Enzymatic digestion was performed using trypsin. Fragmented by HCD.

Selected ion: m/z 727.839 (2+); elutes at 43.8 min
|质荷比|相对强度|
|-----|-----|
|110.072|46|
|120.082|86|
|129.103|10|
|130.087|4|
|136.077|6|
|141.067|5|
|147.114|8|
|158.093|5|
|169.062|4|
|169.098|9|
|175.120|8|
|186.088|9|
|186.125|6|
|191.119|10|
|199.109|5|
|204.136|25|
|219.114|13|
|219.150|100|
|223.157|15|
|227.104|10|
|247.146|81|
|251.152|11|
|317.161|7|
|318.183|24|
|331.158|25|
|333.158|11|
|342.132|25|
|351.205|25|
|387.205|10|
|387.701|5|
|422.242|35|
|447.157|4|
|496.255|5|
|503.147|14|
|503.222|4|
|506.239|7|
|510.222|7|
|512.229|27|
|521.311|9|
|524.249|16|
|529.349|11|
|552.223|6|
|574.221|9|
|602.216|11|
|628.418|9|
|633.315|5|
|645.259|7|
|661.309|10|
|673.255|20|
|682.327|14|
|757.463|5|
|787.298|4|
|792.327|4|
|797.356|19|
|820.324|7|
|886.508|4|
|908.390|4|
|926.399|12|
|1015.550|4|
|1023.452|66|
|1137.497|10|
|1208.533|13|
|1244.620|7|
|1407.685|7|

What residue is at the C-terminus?
Lysine, written K.

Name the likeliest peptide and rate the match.
VFAN(deam)PEDC(cam)VAFGK
P(correct): 99%

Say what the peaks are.
imm(F) = 120.082, y1-H2O = 129.103, y1-NH3 = 130.087, y1 = 147.114, y2-H2O = 186.125, FA-CO internal = 191.119, PE-CO internal = 199.109, y2 = 204.136, FA internal = 219.114, a2 = 219.150, PE internal = 227.104, b2 = 247.146, b3 = 318.183, N(deam)PE internal = 342.132, y3 = 351.205, y4 = 422.242, y9-NH3++ = 503.222, y5 = 521.311, y8-NH3 = 908.390, y10 = 1137.497, y11 = 1208.533

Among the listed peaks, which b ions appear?
b2 and b3.